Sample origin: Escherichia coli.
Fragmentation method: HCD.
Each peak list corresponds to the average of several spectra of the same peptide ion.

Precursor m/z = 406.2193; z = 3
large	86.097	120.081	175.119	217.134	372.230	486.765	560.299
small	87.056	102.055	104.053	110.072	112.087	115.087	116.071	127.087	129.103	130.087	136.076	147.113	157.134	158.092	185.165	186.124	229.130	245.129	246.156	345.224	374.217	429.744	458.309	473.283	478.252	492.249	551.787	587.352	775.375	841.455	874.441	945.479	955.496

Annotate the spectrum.
m/z 175.119: y1
m/z 246.156: y2
m/z 345.224: y3
m/z 458.309: y4
m/z 587.352: y5
m/z 372.230: y6^2
m/z 429.744: y7^2
m/z 486.765: y8^2
m/z 560.299: y9^2
m/z 245.129: b2
m/z 158.092: y1-NH3
m/z 229.130: y2-NH3
m/z 841.455: y7-NH3
m/z 955.496: y8-NH3
m/z 478.252: y8-NH3^2
m/z 551.787: y9-NH3^2
m/z 217.134: a2
m/z 86.097: Imm-L/I
m/z 87.056: Imm-N
m/z 102.055: Imm-E
m/z 112.087: Imm-R-NH3
m/z 120.081: Imm-F

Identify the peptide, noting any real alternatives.
PFNDRELVAR, near certain, 99%

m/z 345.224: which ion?
The signal at m/z 345.224 corresponds to y3, namely the last 3 residues (VAR), charge 1+.